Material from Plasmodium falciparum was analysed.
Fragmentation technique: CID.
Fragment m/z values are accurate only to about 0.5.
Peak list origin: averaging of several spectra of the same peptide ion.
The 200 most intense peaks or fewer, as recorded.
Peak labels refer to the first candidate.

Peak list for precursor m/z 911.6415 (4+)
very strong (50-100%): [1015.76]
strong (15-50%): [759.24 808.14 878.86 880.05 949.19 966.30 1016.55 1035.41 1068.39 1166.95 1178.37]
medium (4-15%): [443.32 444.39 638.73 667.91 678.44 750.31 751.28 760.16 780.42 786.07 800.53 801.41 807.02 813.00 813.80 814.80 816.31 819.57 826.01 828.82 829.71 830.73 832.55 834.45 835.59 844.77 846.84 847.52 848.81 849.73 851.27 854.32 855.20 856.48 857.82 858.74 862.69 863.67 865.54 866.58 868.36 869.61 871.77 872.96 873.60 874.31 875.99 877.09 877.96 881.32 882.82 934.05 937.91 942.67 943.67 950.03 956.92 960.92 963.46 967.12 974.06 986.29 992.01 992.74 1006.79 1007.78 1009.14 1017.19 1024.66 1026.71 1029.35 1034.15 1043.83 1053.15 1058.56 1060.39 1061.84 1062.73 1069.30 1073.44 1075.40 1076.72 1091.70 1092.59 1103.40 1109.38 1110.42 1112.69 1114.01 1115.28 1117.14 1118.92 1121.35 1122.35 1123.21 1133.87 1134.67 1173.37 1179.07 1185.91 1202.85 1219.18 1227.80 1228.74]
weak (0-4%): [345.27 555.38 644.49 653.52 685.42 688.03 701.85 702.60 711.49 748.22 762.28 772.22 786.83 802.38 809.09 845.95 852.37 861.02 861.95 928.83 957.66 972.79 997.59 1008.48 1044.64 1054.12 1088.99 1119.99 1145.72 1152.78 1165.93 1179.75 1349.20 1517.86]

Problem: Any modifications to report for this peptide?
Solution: Yes. Present: phosphorylation on S29.

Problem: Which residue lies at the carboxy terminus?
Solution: Residue: glutamate (E).

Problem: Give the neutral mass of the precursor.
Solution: (m/z − 1.00728) × 4 = 3642.537 Da.

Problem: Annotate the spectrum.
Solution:
mz,ion
1015.76,b18++
808.14,y13++
966.30,b17++
759.24,y12++ or y13-H3PO4++
1178.37,b21++
1227.80,b22++
854.32,b8-NH3
816.31,b14++
992.01,b26+++
963.46,y8-H3PO4
851.27,b15++
855.20,b8-NH3 13C
345.27,y3-H3PO4

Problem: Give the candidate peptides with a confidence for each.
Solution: ESGDTPKREEDEQEANDVPDLVENFEEVS[Phospho]KE, probability 98%

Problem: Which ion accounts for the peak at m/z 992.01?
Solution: The peak at m/z 992.01 comes from b26+++, that is, the first 26 residues (ESGDTPKREEDEQEANDVPDLVENFE), charge 3+.

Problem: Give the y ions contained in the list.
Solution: y13.

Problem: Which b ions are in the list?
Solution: b14, b15, b17, b18, b21, b22 and b26.